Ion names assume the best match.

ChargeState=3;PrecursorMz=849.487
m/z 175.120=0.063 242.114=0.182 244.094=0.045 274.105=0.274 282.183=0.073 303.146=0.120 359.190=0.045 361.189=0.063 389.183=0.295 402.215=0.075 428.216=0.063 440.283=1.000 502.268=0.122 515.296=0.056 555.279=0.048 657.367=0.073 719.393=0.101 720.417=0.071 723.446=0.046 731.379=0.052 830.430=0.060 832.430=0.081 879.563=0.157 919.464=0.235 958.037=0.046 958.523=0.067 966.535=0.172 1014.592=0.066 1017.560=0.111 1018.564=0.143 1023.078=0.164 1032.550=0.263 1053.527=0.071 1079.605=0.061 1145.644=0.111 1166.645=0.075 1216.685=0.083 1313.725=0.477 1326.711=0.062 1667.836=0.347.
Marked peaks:
175.120  y1 +R
879.563  y8
440.283  y8++
966.535  y18++
1023.078  y19++ +I
1079.605  y20++ +I
242.114  b2 +[Formyl]-NV
389.183  b3 +F
502.268  b4 +I
958.037  y18-NH3++
361.189  a3
282.183  int(PAI)
Top candidate: [Formyl]-NVFIIGATNRPDIIDPAILRPGR (prob. 0.40)
Precursor neutral mass: 2545.439 Da

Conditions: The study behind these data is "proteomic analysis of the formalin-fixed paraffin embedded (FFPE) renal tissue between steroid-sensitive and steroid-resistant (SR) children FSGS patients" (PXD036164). Sample origin: Homo sapiens. The sample: material: kidney biopsy, formalin-fixed paraffin-embedded; clinical group: focal segmental glomerulosclerosis (children). Proteolytic enzyme: trypsin. MS/MS on Q Exactive HF, fragmentation by HCD.